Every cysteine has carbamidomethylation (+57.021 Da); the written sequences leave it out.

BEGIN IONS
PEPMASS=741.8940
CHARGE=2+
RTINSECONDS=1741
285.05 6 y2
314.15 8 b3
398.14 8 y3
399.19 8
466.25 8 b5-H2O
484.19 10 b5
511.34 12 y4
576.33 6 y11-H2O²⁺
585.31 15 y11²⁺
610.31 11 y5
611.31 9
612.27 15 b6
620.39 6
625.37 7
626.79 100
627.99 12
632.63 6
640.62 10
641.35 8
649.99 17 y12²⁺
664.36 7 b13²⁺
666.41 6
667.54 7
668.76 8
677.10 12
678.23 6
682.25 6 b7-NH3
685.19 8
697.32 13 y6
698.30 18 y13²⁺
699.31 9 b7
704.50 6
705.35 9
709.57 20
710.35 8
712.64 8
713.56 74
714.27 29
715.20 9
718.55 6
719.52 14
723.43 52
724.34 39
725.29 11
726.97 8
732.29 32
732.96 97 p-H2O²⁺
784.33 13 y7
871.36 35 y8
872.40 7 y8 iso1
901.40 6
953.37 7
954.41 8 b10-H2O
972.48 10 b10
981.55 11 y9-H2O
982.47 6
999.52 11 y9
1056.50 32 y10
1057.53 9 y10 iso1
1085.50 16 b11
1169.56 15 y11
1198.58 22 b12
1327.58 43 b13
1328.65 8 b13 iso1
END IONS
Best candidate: SPELGKSSSVLLEH
Estimated probability: 99%
Precursor error: +0.6 ppm; Explained intensity: 48%; Bond coverage: 13 of 13; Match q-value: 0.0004; Precursor neutral mass: 1481.773 Da; Termini: one end was not made by the enzyme; Residues the ladder does not order: none

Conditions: Sample conditions: run type: standard; material: synthetic tryptic peptide pool. Instrument = Orbitrap Fusion ETD; fragmentation = CID. Fragment tolerance: 0.5 m/z. Source: synthetic peptides.